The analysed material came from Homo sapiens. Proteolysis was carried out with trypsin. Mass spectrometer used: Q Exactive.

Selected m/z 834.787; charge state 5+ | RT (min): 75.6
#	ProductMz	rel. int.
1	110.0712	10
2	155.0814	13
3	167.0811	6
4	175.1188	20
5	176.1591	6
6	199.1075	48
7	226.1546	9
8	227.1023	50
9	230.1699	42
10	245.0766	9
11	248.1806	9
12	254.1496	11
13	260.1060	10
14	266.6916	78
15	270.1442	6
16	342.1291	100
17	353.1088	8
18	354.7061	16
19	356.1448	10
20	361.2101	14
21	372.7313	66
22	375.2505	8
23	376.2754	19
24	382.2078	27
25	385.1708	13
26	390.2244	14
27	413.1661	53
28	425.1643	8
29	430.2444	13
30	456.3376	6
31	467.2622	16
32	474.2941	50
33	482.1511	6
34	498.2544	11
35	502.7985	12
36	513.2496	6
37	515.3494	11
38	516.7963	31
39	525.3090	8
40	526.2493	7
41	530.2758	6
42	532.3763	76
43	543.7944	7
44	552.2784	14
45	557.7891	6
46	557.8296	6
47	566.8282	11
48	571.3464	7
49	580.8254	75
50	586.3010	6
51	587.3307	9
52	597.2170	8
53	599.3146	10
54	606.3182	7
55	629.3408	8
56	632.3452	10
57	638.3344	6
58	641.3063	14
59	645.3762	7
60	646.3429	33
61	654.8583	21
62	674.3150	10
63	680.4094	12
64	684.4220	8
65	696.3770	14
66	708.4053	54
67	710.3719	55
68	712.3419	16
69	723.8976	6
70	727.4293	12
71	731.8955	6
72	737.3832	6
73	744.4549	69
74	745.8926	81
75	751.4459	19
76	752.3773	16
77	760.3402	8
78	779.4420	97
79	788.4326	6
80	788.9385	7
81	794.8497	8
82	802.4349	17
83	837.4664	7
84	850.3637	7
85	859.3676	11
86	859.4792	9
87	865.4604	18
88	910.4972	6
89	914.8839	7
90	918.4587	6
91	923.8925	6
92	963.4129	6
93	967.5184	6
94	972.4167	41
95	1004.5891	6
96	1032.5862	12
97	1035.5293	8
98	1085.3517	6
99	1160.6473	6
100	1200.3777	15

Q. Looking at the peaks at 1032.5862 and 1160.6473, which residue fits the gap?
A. That is a gap of 128.0611, so it matches glutamine (Q) (residue mass 128.0586).

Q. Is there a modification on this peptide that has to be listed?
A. Yes, as follows: a TMT 6/10/11-plex tag on the N-terminus, phosphorylation on S22 and a TMT 6/10/11-plex tag on K32.

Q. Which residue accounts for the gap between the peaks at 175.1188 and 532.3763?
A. Taking the difference yields 357.2575, in agreement with lysine (K) with a TMT 6/10/11-plex tag, residue mass 357.2579.

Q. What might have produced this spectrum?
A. [+229.1629]-MLPHAPGVQMQAIPEDAIPEES[+79.9663]GDEDEDDPDK[+229.1629]R [99%]

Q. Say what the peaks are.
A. int. PED (342.13), b5 (779.44), b12++ (745.89), y2++ (266.69), y2 (532.38), b9++ (580.83), y4 (744.45), y4++ (372.73), b11++ (710.37), b4 (708.41), int. PEDA (413.17), b2 (474.29), int. PE (227.10), int. PE-CO (199.11), tag ion (230.17), y15-H3PO4++ (972.42), b10++ (646.34), b8++ (516.80), int. PGVQ (382.21), y1 (175.12), a5 (751.45), b13++ (802.43), b4++ (354.71), b7++ (467.26), int. PGVQMQ (641.31), y7++ (552.28), b1 (361.21), b5++ (390.22), int. PG (155.08), y5++ (430.24), y4-NH3 (727.43), b8 (1032.59), a4 (680.41), y13-H3PO4++ (859.37), y2-NH3 (515.35), int. PGV (254.15), int. PEE (356.14), H immonium (110.07), y9++ (674.32), int. QM (260.11), int. ED (245.08), y5 (859.48), y12-H3PO4++ (794.85), y11++ (760.34), b3 (571.35), int. PEDAI (526.25), y14-H3PO4++ (923.89), b12-NH3++ (737.38), a8 (1004.59), int. PGVQM (513.25), b9 (1160.65)

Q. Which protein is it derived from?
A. Histone deacetylase 1 (HDAC1, Q13547), residues 372 to 404.

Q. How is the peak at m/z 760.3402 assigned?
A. m/z 760.3402 is identified as y11++, representing the last 11 residues (GDEDEDDPDKR), charge 2+.

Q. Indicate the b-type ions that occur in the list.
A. b1, b2, b3, b4, b5, b7, b8, b9, b10, b11, b12 and b13.